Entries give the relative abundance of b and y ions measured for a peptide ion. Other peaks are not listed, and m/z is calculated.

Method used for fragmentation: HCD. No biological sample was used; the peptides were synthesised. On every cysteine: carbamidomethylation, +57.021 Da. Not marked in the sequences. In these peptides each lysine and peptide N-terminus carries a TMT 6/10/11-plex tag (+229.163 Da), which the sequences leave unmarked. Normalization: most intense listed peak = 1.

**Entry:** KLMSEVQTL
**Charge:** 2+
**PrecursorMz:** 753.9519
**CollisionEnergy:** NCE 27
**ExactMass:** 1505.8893
mass/charge,Intensity,assignment
132.102,0.02,y1
233.150,0.09,y2
361.208,0.06,y3
459.796,0.02,b4^2
460.277,0.01,y4
524.317,0.16,b5^2
573.852,0.30,b6^2
587.428,0.03,b1
637.881,1.00,b7^2
688.405,0.61,b8^2
700.512,0.01,b2
831.553,0.02,b3
1047.627,0.03,b5
1146.696,0.07,b6
1274.754,0.03,b7
//

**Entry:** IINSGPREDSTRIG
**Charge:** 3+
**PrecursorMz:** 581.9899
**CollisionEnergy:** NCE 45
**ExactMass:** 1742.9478
mass/charge,Intensity,assignment
189.123,0.12,y2
343.254,1.00,b1
345.224,0.09,y3
446.272,0.10,y4
456.338,0.68,b2
484.298,0.03,b7^2
533.304,0.77,y5
544.278,0.03,y10^2
570.381,0.49,b3
606.333,0.36,b9^2
648.331,0.20,y6
649.849,0.06,b10^2
657.413,0.14,b4
700.373,0.10,b11^2
701.358,0.10,y13^2
714.435,0.21,b5
777.374,0.23,y7
//

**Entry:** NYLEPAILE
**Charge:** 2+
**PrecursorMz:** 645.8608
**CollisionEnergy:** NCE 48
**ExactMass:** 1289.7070
mass/charge,Intensity,assignment
148.060,0.22,y1
261.145,0.16,y2
344.213,0.66,b1
507.276,1.00,b2
620.361,0.56,b3
749.403,0.82,b4
846.456,0.17,b5
917.493,0.09,b6
//

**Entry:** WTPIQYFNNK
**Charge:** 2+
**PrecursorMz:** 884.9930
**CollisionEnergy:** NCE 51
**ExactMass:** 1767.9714
mass/charge,Intensity,assignment
376.276,0.25,y1
416.250,1.00,b1
490.319,0.20,y2
517.297,0.50,b2
604.362,0.11,y3
614.350,0.04,b3
727.434,0.07,b4
751.430,0.05,y4
855.493,0.04,b5
914.493,0.02,y5
//

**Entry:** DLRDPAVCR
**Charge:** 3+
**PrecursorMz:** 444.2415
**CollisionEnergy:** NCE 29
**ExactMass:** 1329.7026
mass/charge,Intensity,assignment
175.119,0.06,y1
301.658,0.06,y5^2
307.695,0.08,b3^2
335.150,0.03,y2
345.197,0.51,b1
365.208,0.74,b4^2
434.218,0.05,y3
449.253,0.06,b6^2
458.281,0.03,b2
493.764,1.00,y8^2
498.787,0.09,b7^2
505.255,0.04,y4
578.803,0.05,b8^2
602.308,0.53,y5
717.335,0.04,y6
//